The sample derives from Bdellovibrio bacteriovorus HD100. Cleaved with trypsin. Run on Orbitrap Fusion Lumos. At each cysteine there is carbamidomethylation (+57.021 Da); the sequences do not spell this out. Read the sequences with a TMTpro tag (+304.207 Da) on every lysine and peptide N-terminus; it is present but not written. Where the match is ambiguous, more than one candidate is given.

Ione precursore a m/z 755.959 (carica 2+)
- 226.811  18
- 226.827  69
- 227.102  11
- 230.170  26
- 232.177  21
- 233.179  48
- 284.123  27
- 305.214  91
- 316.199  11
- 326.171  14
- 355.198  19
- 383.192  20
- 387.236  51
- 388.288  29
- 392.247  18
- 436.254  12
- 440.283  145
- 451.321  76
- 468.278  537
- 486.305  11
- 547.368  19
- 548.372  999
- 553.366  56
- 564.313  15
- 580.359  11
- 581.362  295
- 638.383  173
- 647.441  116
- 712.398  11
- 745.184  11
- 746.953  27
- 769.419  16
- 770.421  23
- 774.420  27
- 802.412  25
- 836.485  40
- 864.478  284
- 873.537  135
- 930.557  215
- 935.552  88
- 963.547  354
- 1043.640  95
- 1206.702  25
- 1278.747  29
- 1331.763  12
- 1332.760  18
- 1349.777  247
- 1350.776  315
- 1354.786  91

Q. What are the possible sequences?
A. YIGPEVPK
Estimated probability: 98%

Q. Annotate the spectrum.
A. 227.10 internal PE, 284.12 internal GPE, 305.21 intact tag, 326.17 internal PEV, 383.19 internal GPEV, 440.28 a1, 451.32 y1, 468.28 b1, 548.37 y2, 553.37 a2, 581.36 b2, 638.38 b3, 647.44 y3, 746.95 parent-H2O++, 836.49 a5, 864.48 b5, 873.54 y5, 930.56 y6, 935.55 a6, 963.55 b6, 1043.64 y7